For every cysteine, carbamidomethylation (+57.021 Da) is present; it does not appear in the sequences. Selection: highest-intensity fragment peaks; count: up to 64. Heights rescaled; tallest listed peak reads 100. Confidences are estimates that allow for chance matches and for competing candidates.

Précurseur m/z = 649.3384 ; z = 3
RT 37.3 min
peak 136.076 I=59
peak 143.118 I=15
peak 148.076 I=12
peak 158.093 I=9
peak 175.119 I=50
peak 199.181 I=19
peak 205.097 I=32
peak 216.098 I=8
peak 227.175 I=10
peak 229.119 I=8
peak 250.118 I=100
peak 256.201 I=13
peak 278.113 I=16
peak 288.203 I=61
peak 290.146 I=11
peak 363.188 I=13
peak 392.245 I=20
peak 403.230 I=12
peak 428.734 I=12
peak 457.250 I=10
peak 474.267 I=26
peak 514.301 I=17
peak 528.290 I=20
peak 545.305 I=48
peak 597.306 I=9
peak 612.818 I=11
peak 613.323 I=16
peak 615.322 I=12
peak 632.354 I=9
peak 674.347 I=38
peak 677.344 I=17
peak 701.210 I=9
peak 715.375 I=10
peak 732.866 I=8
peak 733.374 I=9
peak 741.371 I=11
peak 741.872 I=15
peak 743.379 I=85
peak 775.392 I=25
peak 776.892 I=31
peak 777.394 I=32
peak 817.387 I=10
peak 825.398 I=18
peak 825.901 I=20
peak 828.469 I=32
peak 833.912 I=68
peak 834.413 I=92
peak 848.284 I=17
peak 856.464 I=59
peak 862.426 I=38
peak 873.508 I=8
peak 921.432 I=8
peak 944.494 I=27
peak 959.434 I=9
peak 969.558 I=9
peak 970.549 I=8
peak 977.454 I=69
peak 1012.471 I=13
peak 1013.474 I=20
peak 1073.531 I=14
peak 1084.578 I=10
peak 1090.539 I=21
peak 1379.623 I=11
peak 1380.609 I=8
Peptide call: ARTQASQLLDSTEAALDR
Confidence: high, 99%
Next best: none
Modifications: none
Mass error: +3.5 ppm
Intensity explained: 40%
Bond coverage: 14 of 17
Measured neutral mass: 1944.993 Da
Assigned peaks:
y1-NH3	158.093
y1	175.119
y2	290.146
b7-H2O(2+)	363.188
y3	403.230
b8(2+)	428.734
b4	457.250
y4	474.267
b5	528.290
y5	545.305
b6-H2O	597.306
b6	615.322
y6	674.347
b7	743.379
y7	775.392
a8	828.469
b8	856.464
y8	862.426
y9	977.454
b10	1084.578
y10	1090.539

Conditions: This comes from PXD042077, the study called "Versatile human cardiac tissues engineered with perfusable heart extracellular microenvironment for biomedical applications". The origin of the sample is Sus scrofa domesticus. Experimental condition: material: decellularized heart extracellular matrix hydrogel. Proteins were subjected to digestion with trypsin. The fragmentation method was HCD, and the measurements were made on Q Exactive HF.